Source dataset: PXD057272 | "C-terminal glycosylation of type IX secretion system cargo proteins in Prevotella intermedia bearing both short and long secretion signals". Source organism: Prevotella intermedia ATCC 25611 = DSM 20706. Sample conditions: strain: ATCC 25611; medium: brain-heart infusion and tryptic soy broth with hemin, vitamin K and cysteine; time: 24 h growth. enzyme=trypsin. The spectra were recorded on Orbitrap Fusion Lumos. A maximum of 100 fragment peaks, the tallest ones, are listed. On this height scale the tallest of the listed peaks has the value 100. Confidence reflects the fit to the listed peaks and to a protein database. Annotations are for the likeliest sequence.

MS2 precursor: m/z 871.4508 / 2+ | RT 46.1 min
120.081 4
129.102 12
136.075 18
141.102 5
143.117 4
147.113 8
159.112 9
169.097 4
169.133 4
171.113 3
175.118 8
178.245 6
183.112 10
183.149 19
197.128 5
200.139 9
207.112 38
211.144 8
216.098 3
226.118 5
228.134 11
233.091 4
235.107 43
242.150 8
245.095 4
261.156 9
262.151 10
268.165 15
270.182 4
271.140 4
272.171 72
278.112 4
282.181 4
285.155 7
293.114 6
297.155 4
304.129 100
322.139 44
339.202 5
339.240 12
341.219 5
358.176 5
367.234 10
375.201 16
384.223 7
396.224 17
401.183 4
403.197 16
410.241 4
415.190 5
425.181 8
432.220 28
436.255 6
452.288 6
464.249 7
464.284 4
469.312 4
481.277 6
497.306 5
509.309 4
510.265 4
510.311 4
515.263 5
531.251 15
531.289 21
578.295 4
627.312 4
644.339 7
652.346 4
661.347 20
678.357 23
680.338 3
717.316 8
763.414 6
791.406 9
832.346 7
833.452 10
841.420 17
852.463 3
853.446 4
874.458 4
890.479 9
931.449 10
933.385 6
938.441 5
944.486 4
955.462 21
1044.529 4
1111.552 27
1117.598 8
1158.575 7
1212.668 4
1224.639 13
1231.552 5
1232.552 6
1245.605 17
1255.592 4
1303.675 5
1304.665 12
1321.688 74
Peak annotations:
m/z 120.081: imm F
m/z 129.102: y1-H2O
m/z 136.075: imm Y
m/z 143.117: internal-LG-CO
m/z 147.113: y1
m/z 169.133: internal-VP-CO
m/z 171.113: internal-LG
m/z 183.149: internal-PL-CO
m/z 197.128: internal-VP
m/z 207.112: a2
m/z 211.144: internal-PL
m/z 235.107: b2
m/z 261.156: y2
m/z 268.165: internal-PLG
m/z 270.182: internal-LGV
m/z 271.140: internal-GVN
m/z 278.112: internal-NY
m/z 304.129: b3-H2O
m/z 322.139: b3
m/z 358.176: y3-NH3
m/z 367.234: internal-VPLG
m/z 375.201: y3
m/z 384.223: internal-LGVN
m/z 403.197: b4-H2O
m/z 415.190: y4-NH3
m/z 425.181: internal-NYF
m/z 432.220: y4
m/z 481.277: internal-PLGVN
m/z 531.289: y5
m/z 644.339: internal-PLGVNY
m/z 661.347: y12++
m/z 678.357: y6
m/z 841.420: y7
m/z 938.441: y8-NH3
m/z 955.462: y8
m/z 1111.552: y10
m/z 1224.639: y11
m/z 1304.665: y12-NH3
m/z 1321.688: y12
Proposed peptide: AYSVPLGVNYFVGNNK
Assignment confidence: high
Modifications: none; Molecular formula: C81H120N20O23; Calculated mass: 1740.8835 Da; Share of listed intensity explained: 60%; Bonds covered: 13 of 15; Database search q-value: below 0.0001; Residues whose order the peaks leave open: A1-Y2, G7-V8